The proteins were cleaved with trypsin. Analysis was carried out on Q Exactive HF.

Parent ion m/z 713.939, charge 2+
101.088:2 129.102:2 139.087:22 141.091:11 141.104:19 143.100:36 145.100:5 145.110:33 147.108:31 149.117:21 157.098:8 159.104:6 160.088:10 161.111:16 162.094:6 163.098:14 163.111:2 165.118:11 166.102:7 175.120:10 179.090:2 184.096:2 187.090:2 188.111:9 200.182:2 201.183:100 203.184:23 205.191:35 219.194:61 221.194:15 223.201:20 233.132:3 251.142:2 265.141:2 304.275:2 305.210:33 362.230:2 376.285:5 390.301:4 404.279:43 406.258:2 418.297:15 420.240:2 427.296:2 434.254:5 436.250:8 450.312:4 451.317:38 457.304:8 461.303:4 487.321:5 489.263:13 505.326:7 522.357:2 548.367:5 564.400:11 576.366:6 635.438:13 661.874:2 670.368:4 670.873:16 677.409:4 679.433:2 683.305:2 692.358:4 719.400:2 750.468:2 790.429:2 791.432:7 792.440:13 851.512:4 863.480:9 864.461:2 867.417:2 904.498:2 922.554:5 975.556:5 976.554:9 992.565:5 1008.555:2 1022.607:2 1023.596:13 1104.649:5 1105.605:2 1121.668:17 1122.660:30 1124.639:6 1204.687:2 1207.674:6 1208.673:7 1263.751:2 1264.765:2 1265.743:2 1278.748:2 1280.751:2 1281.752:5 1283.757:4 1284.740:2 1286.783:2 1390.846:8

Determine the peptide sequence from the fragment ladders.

With m/z 713.939 and charge 2+, the precursor has a neutral mass of 1425.863 Da.

The y series goes from the C-terminus, and its starting value is water plus a proton (19.018):
y1 451.317: +432.299 = K(+304.21)
y2 564.400: +113.083 = L/I
y3 635.438: +71.038 = A
y4 750.468: +115.030 = D
y5 851.512: +101.044 = T
y6 922.554: +71.042 = A
y7 1023.596: +101.042 = T
From the last y ion to the intact peptide (MH+): 403.27 = V with the terminal +304.21

Reading the b ions from the N-terminus, with a proton (1.007) as the start:
b1 404.279: +403.272 = V with the terminal +304.21
b2 505.326: +101.047 = T
b3 576.366: +71.040 = A
b4 677.409: +101.043 = T
b5 792.440: +115.031 = D
b6 863.480: +71.040 = A
b7 976.554: +113.074 = L/I
Gap from the last b ion to MH+ - H2O: 432.31 = K(+304.21)

The assignment is (+304.21)-VTATDALK(+304.21), and calculation gives its mass as 1425.865 Da. Note that the steps do not separate L from I.

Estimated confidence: 99%
Assigned peaks: {"cleaved tag": 305.210, "a1": 376.285, "b1": 404.279, "y1": 451.317, "b2-H2O": 487.321, "b2": 505.326, "a3": 548.367, "y2": 564.400, "b3": 576.366, "y3": 635.438, "b4": 677.409, "y4": 750.468, "b5": 792.440, "y5": 851.512, "b6": 863.480, "y6": 922.554, "b7": 976.554, "y7": 1023.596}